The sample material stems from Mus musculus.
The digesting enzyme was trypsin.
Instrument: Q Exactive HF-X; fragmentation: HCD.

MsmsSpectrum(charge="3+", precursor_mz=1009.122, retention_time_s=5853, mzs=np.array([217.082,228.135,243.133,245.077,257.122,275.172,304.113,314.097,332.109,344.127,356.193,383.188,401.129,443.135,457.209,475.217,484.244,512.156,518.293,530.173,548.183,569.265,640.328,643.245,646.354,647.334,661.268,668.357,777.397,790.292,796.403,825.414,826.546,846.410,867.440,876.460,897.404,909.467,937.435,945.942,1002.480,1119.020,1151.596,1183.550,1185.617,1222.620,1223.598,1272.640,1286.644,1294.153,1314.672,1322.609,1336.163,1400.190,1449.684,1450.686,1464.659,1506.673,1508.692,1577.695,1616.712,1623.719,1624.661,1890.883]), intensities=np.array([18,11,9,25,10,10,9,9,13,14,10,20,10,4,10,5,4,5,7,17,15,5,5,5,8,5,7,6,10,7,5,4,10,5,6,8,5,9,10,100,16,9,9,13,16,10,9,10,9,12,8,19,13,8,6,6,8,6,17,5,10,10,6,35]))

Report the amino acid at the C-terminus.
Lysine, i.e. K.

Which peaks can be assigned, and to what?
y2 +QK (275.172), y4 +KD (518.293), y5 +Q (646.354), y6 +M (777.397), y7 +V (876.460), y11 (1322.609), y12 +W (1508.692), y13 +D (1623.719), y16 +PGL (1890.883), y16 2+ (945.942), y17 2+ +I (1002.480), b2 +DE (245.077), b3 +S (332.109), b5 +SE (548.183), b6 +I (661.268), y16-NH3 2+ (937.435), b3-H2O (314.097), b4-H2O (401.129), b5-H2O (530.173), a2 (217.082), a3 (304.113), internal-EI (243.133)

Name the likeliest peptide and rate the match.
DESSEIEMTIPGLDWGMEEVMQKDQK
Estimated confidence: 0.99

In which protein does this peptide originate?
pre-mRNA 3' end processing protein WDR33 (Wdr33, Q8K4P0), residues 462 to 487.

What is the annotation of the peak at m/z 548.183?
m/z 548.183 = b5; the first 5 residues (DESSE), charge 1+.

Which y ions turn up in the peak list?
y2, y4, y5, y6, y7, y11, y12, y13, y16 and y17.